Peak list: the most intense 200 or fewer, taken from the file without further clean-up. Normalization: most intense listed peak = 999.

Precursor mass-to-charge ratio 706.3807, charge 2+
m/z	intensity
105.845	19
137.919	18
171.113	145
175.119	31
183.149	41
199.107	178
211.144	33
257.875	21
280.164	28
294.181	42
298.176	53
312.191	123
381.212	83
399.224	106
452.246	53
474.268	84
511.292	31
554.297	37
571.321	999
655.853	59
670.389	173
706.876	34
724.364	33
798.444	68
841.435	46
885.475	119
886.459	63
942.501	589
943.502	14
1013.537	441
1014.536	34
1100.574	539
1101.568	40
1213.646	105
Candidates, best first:
1) TPLSAGSQVPPTTR	confident, 99%
Modified residues: none
Molecular formula: C60H102N18O21
Calculated mass: 1410.7467 Da
Error: +0.1 ppm
Protein match: Carbohydrate binding domain cbm49 protein (ACA1_245650, L8GK98)
Position in protein: 265-278
Protein's organism: Acanthamoeba castellanii
Residues whose order the peaks leave open: P11-T13
Annotation: y5 at 571.321; y9 at 942.501; y11 at 1100.574; y10 at 1013.537; b2 at 199.107; y6 at 670.389; a2 at 171.113; b3 at 312.191; y8 at 885.475; b4 at 399.224; y12 at 1213.646; y4 at 474.268; b4-H2O at 381.212; y7 at 798.444; y13(2+) at 655.853; b5-H2O at 452.246; internal PLS at 298.176; b9 at 841.435; b3-H2O at 294.181; internal PL-CO at 183.149; y11 13C at 1101.568; y5-NH3 at 554.297; y10 13C at 1014.536; internal PL at 211.144; b8-H2O at 724.364; y1 at 175.119; internal PLS-H2O at 280.164; y9 13C at 943.502

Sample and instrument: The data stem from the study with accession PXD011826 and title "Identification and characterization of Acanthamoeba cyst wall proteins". The origin of the sample is Acanthamoeba castellanii str. Neff. Proteolytic enzyme: trypsin.